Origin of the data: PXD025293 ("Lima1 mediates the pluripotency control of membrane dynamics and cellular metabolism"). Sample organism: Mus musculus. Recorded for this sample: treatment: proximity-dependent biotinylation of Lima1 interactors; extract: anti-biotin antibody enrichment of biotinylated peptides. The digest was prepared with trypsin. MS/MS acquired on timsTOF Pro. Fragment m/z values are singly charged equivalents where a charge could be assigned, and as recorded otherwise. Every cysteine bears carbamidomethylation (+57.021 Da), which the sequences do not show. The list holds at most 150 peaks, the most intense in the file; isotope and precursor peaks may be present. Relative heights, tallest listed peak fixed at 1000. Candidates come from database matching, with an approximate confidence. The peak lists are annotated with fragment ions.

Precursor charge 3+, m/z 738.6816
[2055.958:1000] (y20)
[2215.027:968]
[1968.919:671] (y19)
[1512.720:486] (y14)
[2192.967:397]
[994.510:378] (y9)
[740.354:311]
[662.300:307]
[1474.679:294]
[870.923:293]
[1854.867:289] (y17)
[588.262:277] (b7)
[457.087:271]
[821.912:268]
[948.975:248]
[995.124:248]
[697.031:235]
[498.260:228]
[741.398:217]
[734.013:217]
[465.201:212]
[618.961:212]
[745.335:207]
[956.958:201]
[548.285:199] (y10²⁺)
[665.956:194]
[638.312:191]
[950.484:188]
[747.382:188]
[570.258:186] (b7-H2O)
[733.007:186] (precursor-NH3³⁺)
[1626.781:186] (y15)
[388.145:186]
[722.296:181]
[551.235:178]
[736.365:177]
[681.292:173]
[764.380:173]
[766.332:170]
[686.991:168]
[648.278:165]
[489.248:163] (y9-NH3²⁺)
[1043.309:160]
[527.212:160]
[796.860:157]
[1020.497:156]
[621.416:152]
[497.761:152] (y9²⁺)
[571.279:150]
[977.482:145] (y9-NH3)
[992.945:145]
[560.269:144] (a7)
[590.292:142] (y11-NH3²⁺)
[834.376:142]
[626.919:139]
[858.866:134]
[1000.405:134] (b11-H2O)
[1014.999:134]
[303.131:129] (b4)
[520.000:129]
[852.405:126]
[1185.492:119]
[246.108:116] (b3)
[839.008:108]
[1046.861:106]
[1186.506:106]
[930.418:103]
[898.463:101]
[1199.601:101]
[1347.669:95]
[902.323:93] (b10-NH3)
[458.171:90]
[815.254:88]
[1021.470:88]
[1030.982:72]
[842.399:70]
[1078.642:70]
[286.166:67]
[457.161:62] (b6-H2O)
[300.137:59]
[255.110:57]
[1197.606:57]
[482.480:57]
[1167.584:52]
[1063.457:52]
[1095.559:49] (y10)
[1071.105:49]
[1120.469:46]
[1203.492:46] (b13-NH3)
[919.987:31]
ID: SASGGDLNGCVTTPNSPSLHSR (confidence 90%)
Modified residues: only the fixed ones; Calculated mass: 2213.0131 Da; Precursor mass error: +4.5 ppm; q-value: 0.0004; Taxon: Mus musculus; Precursor neutral mass: 2213.023 Da